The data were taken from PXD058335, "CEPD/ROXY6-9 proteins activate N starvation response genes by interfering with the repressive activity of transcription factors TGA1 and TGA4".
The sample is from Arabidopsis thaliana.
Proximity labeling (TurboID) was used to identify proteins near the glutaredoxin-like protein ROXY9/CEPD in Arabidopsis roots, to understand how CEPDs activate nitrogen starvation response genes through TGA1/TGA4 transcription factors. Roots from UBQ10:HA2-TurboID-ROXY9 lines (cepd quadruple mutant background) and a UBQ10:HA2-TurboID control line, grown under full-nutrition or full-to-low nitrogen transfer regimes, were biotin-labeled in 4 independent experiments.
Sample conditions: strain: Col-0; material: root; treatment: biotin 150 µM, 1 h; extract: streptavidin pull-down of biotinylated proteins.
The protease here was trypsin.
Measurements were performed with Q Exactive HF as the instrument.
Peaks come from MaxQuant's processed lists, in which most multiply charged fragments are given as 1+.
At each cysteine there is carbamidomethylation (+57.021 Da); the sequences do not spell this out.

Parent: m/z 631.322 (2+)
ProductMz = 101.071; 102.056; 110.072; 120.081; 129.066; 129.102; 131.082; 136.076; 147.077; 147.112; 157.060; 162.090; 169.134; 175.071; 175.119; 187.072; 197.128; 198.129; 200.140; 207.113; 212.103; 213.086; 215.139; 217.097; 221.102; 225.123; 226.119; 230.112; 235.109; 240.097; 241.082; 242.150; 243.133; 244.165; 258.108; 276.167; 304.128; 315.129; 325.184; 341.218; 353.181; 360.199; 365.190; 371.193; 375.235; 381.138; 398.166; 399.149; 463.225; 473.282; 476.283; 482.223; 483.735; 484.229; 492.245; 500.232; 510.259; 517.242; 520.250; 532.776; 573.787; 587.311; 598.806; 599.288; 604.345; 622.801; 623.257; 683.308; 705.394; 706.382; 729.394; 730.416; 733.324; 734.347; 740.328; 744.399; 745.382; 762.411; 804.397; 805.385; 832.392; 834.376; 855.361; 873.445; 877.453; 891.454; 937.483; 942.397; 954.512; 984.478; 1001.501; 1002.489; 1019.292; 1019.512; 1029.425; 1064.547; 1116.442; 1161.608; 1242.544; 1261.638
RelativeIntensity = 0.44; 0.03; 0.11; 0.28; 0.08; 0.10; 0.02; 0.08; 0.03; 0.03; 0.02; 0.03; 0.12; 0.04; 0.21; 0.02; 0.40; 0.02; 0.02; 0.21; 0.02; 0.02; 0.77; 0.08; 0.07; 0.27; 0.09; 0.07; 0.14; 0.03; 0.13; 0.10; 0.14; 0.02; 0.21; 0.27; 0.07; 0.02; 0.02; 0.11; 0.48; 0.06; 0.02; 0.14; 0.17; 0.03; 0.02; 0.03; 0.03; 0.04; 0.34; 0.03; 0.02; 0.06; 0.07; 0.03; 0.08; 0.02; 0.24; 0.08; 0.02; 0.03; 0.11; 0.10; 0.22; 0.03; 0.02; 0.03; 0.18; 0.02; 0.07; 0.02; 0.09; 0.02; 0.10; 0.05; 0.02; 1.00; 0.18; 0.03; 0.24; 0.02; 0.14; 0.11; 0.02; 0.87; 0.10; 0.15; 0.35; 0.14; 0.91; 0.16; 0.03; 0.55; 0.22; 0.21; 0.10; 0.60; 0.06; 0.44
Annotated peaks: 175.119 y(1) +R | 276.167 y(2) +T | 375.235 y(3) +V | 476.283 y(4) +T | 604.345 y(5) +Q | 705.394 y(6) +T | 762.411 y(7) +G | 891.454 y(8) +E | 1019.512 y(9) +Q | 510.259 y(9)²⁺ | 243.133 b(2) +EI | 371.193 b(3) +Q | 500.232 b(4) +E | 587.311 y(5)-NH3 | 744.399 y(7)-H2O | 745.382 y(7)-NH3 | 873.445 y(8)-H2O | 1001.501 y(9)-H2O | 1002.489 y(9)-NH3 | 225.123 b(2)-H2O | 353.181 b(3)-H2O | 482.223 b(4)-H2O | 102.056 a(1) | 215.139 a(2) | 1261.638 parent | 187.072 int. EG | 212.103 int. TQ-H2O | 230.112 int. TQ | 240.097 int. QE-H2O | 242.150 int. IQ | 258.108 int. QE | 315.129 int. QEG | 101.071 imm(Q)
Candidates: {"EIQEGTQTVTR": 0.99}
Matched intensity: 57% | Cleavages seen: 9 of 10 | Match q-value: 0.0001 | Order not shown by the fragments: E1-I2